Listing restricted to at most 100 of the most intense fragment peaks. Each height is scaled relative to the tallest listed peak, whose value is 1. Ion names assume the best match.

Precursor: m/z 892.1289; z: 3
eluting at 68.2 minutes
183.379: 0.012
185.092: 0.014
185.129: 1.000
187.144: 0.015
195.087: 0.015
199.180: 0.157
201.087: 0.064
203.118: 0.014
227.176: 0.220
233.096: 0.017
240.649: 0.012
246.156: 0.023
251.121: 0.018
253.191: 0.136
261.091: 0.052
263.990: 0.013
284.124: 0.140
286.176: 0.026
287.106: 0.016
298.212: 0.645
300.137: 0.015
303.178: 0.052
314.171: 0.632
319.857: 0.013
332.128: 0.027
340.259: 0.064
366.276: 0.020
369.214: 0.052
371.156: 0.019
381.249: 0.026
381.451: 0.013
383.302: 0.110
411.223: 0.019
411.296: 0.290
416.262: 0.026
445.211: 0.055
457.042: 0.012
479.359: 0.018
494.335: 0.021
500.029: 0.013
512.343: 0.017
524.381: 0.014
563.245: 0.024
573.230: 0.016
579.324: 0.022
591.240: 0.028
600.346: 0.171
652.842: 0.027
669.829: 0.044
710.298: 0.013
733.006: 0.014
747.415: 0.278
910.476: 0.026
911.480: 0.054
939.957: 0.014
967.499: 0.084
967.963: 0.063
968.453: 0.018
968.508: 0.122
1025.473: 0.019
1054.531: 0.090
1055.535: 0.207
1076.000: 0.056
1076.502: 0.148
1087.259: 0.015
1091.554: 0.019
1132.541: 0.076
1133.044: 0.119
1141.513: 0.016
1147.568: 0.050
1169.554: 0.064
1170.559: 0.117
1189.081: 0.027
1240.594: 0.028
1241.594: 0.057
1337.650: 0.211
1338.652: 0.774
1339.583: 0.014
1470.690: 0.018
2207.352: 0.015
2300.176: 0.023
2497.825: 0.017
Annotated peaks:
185.129	b2+
298.212	b3+
411.296	b4+
600.346	y6+
1133.044	y21++ iso1
383.302	a4+
1132.541	y21++
340.259	ILI internal
967.963	y18++
1076.000	y20++
1147.568	y11+
1189.081	y22++
416.262	y4+
246.156	y2+
1025.473	y19++
524.381	b5+
Best candidate: IAILITDGEQTTDRGPYTEPSVAAR
Estimated probability: 0.90
PTMs: none
Molecular formula: C115H188N32O41
Theoretical neutral mass: 2673.3610 Da
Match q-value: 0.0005
Measured neutral mass: 2673.365 Da
Specificity: one end was not made by the enzyme
Order not shown by the fragments: I1-A2, G8-R14, G15-E19, P20-S21, V22-A23, A24-R25

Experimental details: Enzyme: trypsin. Data were collected on Q Exactive.